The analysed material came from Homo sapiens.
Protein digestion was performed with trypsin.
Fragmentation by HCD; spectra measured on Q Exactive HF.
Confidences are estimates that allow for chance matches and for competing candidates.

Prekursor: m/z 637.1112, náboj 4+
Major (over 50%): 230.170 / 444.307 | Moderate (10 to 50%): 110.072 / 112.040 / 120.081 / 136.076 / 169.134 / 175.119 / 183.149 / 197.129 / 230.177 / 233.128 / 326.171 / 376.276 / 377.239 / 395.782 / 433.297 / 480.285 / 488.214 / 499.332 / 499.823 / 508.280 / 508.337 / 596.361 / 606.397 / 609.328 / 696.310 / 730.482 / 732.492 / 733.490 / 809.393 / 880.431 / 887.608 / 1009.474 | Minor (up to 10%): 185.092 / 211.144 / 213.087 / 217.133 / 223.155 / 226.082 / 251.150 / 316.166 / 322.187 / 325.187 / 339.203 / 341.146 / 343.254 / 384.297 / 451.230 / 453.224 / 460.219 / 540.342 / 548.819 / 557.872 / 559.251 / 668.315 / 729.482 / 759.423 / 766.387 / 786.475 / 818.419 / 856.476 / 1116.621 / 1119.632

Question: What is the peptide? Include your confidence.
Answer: [Acetyl]-SNPFAHLAEPLDPVQPGK[TMT6plex]K[TMT6plex] (very high, 99%)

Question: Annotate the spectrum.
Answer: y(1)+ = 376.276; y(3)++ = 395.782; y(4)+ = 887.608; y(4)++ = 444.307; y(5)++ = 508.337; y(6)++ = 557.872; y(7)++ = 606.397; b(3)+ = 341.146; b(4)+ = 488.214; b(5)+ = 559.251; b(6)+ = 696.310; b(7)+ = 809.393; b(8)+ = 880.431; b(9)+ = 1009.474; y(5)-NH3++ = 499.823; b(2)-H2O+ = 226.082; a(4)+ = 460.219; a(6)+ = 668.315; int. PV-CO = 169.134; int. PL-CO = 183.149; int. DP-CO = 185.092; int. PV = 197.129; int. PL = 211.144; int. DP = 213.087; int. HL-CO = 223.155; int. HL = 251.150; int. PFA = 316.166; int. AHL = 322.187; int. PVQ = 325.187; int. PLD = 326.171; int. HLAE = 451.230; int. PFAH = 453.224; Imm-H = 110.072; Imm-F = 120.081; cleaved tag = 230.170

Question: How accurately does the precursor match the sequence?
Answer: m/z (calc) = 637.1099; error = +2.0 ppm.